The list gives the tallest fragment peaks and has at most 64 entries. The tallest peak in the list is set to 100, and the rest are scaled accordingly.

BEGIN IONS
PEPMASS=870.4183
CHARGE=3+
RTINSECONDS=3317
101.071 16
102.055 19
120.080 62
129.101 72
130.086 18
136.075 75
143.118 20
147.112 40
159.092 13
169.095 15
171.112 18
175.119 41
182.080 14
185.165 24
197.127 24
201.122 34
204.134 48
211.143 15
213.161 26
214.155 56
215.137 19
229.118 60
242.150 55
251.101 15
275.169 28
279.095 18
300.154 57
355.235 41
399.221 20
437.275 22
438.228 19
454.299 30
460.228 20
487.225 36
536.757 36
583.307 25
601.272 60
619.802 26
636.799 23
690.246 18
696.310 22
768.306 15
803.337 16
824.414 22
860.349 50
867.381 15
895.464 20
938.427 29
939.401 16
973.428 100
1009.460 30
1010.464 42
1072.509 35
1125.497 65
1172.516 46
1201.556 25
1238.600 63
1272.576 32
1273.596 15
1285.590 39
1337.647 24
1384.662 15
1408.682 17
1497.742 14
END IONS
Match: C(cam)REEDLGLVEAVLDDAKEEYAGK
Certainty: 99%
Other contenders: -
Elemental formula: C110H177N29O42S; Error: +0.2 ppm; Intensity explained: 62%; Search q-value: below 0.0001; Measured neutral mass: 2608.233 Da; Order taken from the database: C1-D5
Assigned peaks:
102.055	imm(E)
129.101	y1-H2O
130.086	y1-NH3
136.075	imm(Y)
143.118	int. LG-CO
147.112	y1
171.112	int. LG
201.122	int. DL-CO
204.134	y2
229.118	int. DL
275.169	y3
300.154	int. VEA
399.221	int. DLGL
438.228	y4
487.225	b8++
536.757	b9++
601.272	b10++
619.802	y11++
636.799	b11++
690.246	b5
696.310	y6
803.337	b6
824.414	y7
860.349	b7
895.464	y8
973.428	b8
1010.464	y9
1072.509	b9
1125.497	y10
1201.556	b10
1238.600	y11
1272.576	b11
1337.647	y12
1408.682	y13

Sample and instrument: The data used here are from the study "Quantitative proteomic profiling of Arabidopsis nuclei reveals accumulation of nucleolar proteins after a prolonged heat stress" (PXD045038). Sample from Arabidopsis thaliana. Sample conditions: strain: Col-0; material: seedling nuclei; time: 15-day-old seedlings; medium: MS medium with 1% sucrose; extract: nuclear protein extract. Cleavage enzyme: trypsin. The mass spectrometer used for acquisition was Q Exactive Plus.